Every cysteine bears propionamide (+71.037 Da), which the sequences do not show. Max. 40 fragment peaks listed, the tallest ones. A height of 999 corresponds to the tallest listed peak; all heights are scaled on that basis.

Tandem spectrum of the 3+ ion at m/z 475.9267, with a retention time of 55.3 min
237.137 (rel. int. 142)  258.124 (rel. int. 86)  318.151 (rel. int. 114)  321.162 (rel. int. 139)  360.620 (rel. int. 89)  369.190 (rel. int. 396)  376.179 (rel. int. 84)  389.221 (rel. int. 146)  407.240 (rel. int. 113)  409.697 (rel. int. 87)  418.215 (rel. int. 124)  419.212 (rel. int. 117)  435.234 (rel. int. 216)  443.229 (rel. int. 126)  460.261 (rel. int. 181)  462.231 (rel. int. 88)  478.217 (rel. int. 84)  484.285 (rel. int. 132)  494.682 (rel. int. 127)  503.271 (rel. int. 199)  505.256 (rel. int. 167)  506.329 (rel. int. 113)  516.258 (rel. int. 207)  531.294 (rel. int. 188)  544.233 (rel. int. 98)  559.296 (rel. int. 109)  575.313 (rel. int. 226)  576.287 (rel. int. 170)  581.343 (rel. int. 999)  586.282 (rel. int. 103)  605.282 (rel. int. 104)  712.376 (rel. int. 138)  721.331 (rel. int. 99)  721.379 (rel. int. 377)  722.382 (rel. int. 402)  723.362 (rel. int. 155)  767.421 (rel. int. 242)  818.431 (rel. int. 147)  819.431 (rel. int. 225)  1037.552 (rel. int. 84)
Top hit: FQLAAQWPTHVK - 99%
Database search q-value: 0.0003
Protein's organism: Homo sapiens
Cleavage: one end was not made by the enzyme
Order not fixed by the main ion series: F1-L3, T9-K12
Assignments: 258.124 b2-H2O | 389.221 b3 | 435.234 int(PTHV) | 443.229 b4-NH3 | 460.261 b4 | 484.285 y4 | 531.294 b5 | 581.343 y5 | 767.421 y6 | 1037.552 y9

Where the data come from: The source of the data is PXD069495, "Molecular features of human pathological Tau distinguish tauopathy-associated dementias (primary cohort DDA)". Organism of origin: Homo sapiens. Conditions of this sample: material: cerebral cortex; clinical group: chronic traumatic encephalopathy; extract: sarkosyl-insoluble fraction. Enzymatic digestion was performed using trypsin. Instrument | timsTOF Pro.